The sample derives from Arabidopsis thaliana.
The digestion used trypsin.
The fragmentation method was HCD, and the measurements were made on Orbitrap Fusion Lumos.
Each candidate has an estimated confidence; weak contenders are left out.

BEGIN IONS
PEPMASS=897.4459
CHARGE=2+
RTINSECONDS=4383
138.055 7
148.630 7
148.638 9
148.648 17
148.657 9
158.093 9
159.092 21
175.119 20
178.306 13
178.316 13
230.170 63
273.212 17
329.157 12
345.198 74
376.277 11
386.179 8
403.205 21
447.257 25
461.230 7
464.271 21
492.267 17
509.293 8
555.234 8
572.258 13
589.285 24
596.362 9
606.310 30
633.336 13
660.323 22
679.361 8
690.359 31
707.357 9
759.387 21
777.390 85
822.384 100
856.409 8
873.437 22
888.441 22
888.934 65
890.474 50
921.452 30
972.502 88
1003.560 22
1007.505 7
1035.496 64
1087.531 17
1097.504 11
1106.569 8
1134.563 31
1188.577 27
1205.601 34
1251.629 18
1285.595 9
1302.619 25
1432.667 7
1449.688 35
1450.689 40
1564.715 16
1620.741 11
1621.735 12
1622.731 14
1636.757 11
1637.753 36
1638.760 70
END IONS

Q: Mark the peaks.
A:
158.09	y1-NH3
159.09	imm. W
175.12	y1
230.17	tag ion
329.16	y3-NH3
345.20	b1
386.18	y4-NH3
403.21	y4
464.27	a2
492.27	b2
572.26	y5-NH3
589.29	y5
606.31	b3
660.32	y6
679.36	a4
707.36	b4
759.39	y7
822.38	b5
856.41	y8-NH3
873.44	y8
888.44	precursor-H2O^2
888.93	precursor-NH3^2
921.45	b6
972.50	y9
1007.51	a7
1035.50	b7
1087.53	y10
1106.57	a8
1134.56	b8
1188.58	y11
1205.60	b9
1285.60	y12-NH3
1302.62	y12
1432.67	y13-NH3
1449.69	y13
1450.69	y13 M+1

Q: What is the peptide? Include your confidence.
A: [TMT6plex]-DFNTDVNVAWGNGR
Assignment confidence: confident
Alternative assignments: none close

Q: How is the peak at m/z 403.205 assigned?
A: m/z 403.205 = y4; the last 4 residues (GNGR), charge 1+.

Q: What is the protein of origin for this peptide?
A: Xyloglucan endotransglucosylase/hydrolase protein 24 (XTH24, P24806), residues 23 to 36.

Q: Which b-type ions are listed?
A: b1, b2, b3, b4, b5, b6, b7, b8 and b9.